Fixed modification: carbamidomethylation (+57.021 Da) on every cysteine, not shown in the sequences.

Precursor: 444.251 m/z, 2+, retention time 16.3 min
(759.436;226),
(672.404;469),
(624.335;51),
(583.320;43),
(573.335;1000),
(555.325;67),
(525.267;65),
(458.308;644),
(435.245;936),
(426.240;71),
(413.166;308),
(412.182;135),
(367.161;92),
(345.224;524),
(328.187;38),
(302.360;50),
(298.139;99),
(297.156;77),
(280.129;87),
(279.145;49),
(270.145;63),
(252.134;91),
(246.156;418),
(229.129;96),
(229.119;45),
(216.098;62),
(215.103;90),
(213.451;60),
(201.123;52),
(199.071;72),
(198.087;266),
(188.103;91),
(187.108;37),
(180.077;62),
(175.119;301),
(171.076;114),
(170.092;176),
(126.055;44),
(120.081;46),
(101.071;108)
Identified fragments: {"a1": 101.07, "y1": 175.12, "SV internal": 187.11, "a2": 188.10, "b2-H2O": 198.09, "b2-NH3": 199.07, "DL-CO internal": 201.12, "VD internal": 215.10, "b2": 216.10, "DL internal": 229.12, "y2-NH3": 229.13, "y2": 246.16, "b3-H2O": 297.16, "b3-NH3": 298.14, "VDL internal": 328.19, "y3": 345.22, "b4-H2O": 412.18, "b4-NH3": 413.17, "parent-H2O++": 435.25, "y4": 458.31, "b5-H2O": 525.27, "y5-H2O": 555.33, "y5": 573.34, "b6-H2O": 624.34, "y6": 672.40, "y7": 759.44}
Top hit: QSVDLVAR - very strong
Molecular formula: C37H66N12O13 | Theoretical neutral mass: 886.4872 Da | Intensity explained: 86% | Bonds covered: 7 of 7 | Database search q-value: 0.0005 | Observed mass: 886.487 Da | Termini: one end was not made by the enzyme | Order not shown by the fragments: none

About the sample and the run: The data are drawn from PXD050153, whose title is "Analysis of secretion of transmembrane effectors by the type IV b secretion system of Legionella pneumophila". The sample was taken from Legionella pneumophila. Protein digestion was performed with trypsin. MS instrument: Q Exactive | fragmentation: HCD.